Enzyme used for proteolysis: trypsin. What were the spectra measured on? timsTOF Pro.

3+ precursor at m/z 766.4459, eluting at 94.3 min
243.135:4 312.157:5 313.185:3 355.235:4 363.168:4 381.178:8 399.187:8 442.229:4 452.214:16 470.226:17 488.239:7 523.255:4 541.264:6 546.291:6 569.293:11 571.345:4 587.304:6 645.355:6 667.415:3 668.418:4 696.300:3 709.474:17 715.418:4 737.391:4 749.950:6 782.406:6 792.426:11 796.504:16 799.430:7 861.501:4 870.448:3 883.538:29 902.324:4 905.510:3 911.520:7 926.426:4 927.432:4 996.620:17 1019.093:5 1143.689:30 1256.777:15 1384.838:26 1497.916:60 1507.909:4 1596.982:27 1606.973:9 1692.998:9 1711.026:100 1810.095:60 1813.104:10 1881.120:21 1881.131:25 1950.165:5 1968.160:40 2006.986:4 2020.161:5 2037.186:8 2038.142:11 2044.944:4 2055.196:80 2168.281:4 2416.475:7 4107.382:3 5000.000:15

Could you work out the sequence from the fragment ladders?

The precursor at m/z 766.4459, charge 3+, has a neutral mass of 2296.316 Da.

y series | from C-terminus | start H2O + H+ (19.018):
y(n) 709.474: +690.456 = unidentified residues
y(n) 796.504: +87.030 = S
y(n) 883.538: +87.034 = S
y(n) 996.620: +113.082 = L/I
y(n) 1143.689: +147.069 = F
y(n) 1256.777: +113.088 = L/I
y(n) 1384.838: +128.061 = Q
y(n) 1497.916: +113.078 = L/I
y(n) 1596.982: +99.066 = V
y(n) 1711.026: +114.044 = N
y(n) 1810.095: +99.069 = V
y(n) 1881.131: +71.036 = A
y(n) 1968.160: +87.029 = S
y(n) 2055.196: +87.036 = S
y(n) 2168.281: +113.085 = L/I
Going from the last y ion to the whole peptide (MH+): 129.04 = E

b series from the N-terminal end, starting value H+ (1.007):
b2 243.135: +242.128 = perhaps E + L/I, or K + N (order unknown)
b(n) 488.239: +245.104 = unidentified residues
b(n) 587.304: +99.065 = V

Partial sequence: ELSSAVNVLQLFLSS(690.456 Da). I and L are not distinguished.

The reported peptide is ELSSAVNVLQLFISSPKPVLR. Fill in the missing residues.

Gap 690.456 -> PKPVLR (690.454)
Peptide mass: 2296.315 Da (calculated).

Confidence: high, 99%
Fragment ions: 243.135 [b2] | 312.157 [b3-H2O] | 313.185 [internal-VNV] | 355.235 [internal-LQL] | 399.187 [b4-H2O] | 470.226 [b5-H2O] | 488.239 [b5] | 569.293 [b6-H2O] | 587.304 [b6] | 709.474 [y6] | 782.406 [b8-H2O] | 796.504 [y7] | 883.538 [y8] | 996.620 [y9] | 1019.093 [y19-H2O^2] | 1143.689 [y10] | 1256.777 [y11] | 1384.838 [y12] | 1497.916 [y13] | 1596.982 [y14] | 1711.026 [y15] | 1810.095 [y16] | 1881.131 [y17] | 1950.165 [y18-H2O] | 1968.160 [y18] | 2037.186 [y19-H2O] | 2055.196 [y19] | 2168.281 [y20]
Likely interfering peptide: IQEHFDDTFEELFVELER/3 at m/z 766.03, with 546.291 [y4] | 645.355 [y5] | 792.426 [y6] | 905.510 [y7]